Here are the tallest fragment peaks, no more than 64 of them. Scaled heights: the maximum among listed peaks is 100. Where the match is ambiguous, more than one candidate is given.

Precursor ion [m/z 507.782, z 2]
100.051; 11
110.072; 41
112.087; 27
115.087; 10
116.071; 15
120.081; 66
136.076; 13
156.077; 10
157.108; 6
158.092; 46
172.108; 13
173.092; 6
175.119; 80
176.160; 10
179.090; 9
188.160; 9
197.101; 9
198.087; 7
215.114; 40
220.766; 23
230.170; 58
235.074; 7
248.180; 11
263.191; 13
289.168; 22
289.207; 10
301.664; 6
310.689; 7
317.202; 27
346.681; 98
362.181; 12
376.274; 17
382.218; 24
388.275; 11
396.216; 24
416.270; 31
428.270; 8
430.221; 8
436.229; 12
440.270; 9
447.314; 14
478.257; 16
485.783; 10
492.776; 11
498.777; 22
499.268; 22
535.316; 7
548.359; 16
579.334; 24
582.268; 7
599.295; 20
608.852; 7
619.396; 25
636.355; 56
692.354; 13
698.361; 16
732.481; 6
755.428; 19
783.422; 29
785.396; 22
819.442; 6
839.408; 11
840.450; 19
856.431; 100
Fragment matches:
mz,ion
175.119,y1+ +R
436.229,y4+ +GFG
599.295,y5+ +Y
698.361,y6+ +V
317.202,b1+ +[TMT6plex]-S
416.270,b2+ +V
579.334,b3+ +Y
636.355,b4+ +G
783.422,b5+ +F
840.450,b6+ +G
157.108,y1-H2O+
158.092,y1-NH3+
215.114,y2-NH3+
362.181,y3-NH3+
582.268,y5-NH3+
289.207,a1+
388.275,a2+
755.428,a5+
498.777,parent-H2O++
499.268,parent-NH3++
112.087,R-NH3 immonium
120.081,F immonium
136.076,Y immonium
230.170,whole tag
Best match: [TMT6plex]-SVYGFGR
Assignment confidence: confident
Modifications: a TMT 6/10/11-plex tag on the N-terminus; Elemental formula: C44[13C]4H72N11[15N]O12; Calculated mass: 1013.5497 Da; Explained intensity: 49%; Backbone bonds with an ion: 6 of 6; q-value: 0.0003; Precursor neutral mass: 1013.549 Da

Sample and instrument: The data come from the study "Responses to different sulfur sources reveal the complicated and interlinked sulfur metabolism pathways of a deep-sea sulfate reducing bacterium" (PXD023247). The specimen is from Oceanidesulfovibrio marinus. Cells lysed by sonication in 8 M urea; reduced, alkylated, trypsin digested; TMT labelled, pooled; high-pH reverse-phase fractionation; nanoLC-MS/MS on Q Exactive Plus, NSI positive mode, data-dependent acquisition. Conditions of this sample: run type: fraction series; strain: CS1; material: cells. Peptides were generated by digestion with trypsin. The instrument in this experiment was Q Exactive Plus; ions were fragmented by HCD.